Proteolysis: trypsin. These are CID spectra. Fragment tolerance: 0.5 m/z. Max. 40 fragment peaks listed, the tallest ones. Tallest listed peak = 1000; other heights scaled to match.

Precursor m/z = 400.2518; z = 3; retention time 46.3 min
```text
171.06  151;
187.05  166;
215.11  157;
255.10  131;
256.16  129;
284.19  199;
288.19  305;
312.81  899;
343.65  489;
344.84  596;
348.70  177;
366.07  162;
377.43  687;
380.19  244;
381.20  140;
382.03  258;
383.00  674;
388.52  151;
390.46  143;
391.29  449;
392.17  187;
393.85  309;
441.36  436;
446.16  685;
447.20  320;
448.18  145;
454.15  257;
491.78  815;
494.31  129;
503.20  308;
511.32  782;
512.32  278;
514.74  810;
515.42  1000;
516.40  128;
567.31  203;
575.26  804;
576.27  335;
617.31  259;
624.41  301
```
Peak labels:
ion	m/z
y4	446.16
y5	575.26
y5^2	288.19
y6^2	344.84
b4	511.32
b5	624.41
b5^2	312.81
b6^2	377.43
b3-H2O	380.19
b4-NH3	494.31
b4 iso1	512.32
y5 iso1	576.27
Assignment: (+57.02)-KLVILEGELK, 20%; alternatively K(+57.02)LVILEGELK, 10%; alternatively something unlisted, 70%
Same sequence; the site is what is uncertain.
Neutral mass: 1197.734 Da